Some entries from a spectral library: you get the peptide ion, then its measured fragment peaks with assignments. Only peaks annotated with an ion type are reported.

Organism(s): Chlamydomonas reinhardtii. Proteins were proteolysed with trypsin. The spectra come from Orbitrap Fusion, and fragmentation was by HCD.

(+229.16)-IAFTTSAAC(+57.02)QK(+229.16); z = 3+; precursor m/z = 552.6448
115.087 2 int AA-CO
120.081 6 imm F
133.043 20 imm C(cam)
143.082 2 int AA
159.077 4 int SA
204.081 4 int AC(+57.02)-CO
230.116 2 int SAA
230.171 16 cleaved tag
232.075 9 int AC(+57.02)
244.158 5 y2-NH3²⁺
252.671 2 y2²⁺
289.097 7 int C(+57.02)Q
303.113 1 int AAC(+57.02)
315.259 3 a1
324.174 10 y3-NH3²⁺
332.686 23 y3²⁺
343.255 9 b1
359.689 1 y4-NH3²⁺
368.202 3 y4²⁺
376.276 82 y1
414.292 24 b2
486.324 6 y2-H2O
487.309 30 y2-NH3
504.335 94 y2
533.365 3 a3
561.361 53 b3
634.412 2 a4
644.399 17 b4-H2O
647.341 9 y3-NH3
662.410 38 b4
664.367 100 y3
718.375 4 y4-NH3
735.403 50 y4
745.447 23 b5-H2O
763.458 20 b5
806.445 13 y5
822.495 4 a6
832.479 45 b6-H2O
850.490 27 b6
903.517 12 b7-H2O
921.527 22 b7
992.565 20 b8
P(correct): 99%